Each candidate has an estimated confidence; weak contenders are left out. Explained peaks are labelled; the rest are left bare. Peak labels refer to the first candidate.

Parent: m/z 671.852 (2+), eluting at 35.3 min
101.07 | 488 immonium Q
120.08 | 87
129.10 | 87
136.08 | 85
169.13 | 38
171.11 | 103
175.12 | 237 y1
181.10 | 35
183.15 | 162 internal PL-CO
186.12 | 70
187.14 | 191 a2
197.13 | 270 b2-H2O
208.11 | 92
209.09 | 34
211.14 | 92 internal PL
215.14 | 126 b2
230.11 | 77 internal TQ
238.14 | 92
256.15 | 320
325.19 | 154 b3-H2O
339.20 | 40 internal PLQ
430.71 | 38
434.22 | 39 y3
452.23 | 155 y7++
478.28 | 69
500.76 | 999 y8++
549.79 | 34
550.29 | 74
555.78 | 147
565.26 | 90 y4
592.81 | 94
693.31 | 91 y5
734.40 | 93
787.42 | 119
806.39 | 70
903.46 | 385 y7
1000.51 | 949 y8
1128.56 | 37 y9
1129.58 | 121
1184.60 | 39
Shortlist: {"LTQPPLQMMQR": "confident"}
Theoretical neutral mass: 1341.6897 Da
Explained intensity: 70%
Cleavages seen: 7 of 10
Source protein: WD domain G-beta repeat protein (MXAN_3792, Q1D5U9)
Observed mass: 1341.689 Da

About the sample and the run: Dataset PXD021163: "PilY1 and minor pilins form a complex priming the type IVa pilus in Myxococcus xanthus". The sample comes from Myxococcus xanthus DK 1622. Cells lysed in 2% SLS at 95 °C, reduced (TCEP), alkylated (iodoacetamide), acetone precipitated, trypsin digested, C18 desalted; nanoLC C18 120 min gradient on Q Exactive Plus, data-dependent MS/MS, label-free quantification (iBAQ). Recorded for this sample: strain: DK1622 derivative. Protease: trypsin.